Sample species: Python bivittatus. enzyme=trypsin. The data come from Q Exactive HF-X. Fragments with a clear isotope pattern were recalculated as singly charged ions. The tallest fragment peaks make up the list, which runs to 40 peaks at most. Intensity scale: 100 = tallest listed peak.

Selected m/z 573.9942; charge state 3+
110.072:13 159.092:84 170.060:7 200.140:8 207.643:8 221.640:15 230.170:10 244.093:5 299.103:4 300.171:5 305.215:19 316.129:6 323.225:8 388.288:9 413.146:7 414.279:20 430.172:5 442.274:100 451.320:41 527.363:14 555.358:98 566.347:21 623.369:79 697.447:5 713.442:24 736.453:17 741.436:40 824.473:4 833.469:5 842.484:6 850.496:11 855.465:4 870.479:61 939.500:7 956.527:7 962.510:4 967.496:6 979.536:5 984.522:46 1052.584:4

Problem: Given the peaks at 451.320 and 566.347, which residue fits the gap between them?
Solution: Observed 115.027, residue mass 115.027, matched to aspartate (D).

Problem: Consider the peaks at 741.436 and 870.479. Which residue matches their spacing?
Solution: Delta = 129.043; match: glutamate (E) (residue mass 129.043).

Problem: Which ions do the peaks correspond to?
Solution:
y1 +K[TMTpro]	451.32
y2 +D	566.35
y3 +G	623.37
y4 +L	736.45
y5 +N	850.50
y6 +E	979.54
b1 +[TMTpro]-H	442.27
b1^2	221.64
b2 +L	555.36
b3 +W	741.44
b4 +E	870.48
b5 +N	984.52
y5-NH3	833.47
y6-NH3	962.51
b5-NH3	967.50
a1	414.28
a2	527.36
a3	713.44
a4	842.48
a5	956.53
int EN	244.09
int LW	300.17
int WE	316.13
int WEN	430.17
H immonium	110.07
W immonium	159.09
intact tag	305.22

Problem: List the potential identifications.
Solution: [TMTpro]-HLWENLGDK[TMTpro], probability 99%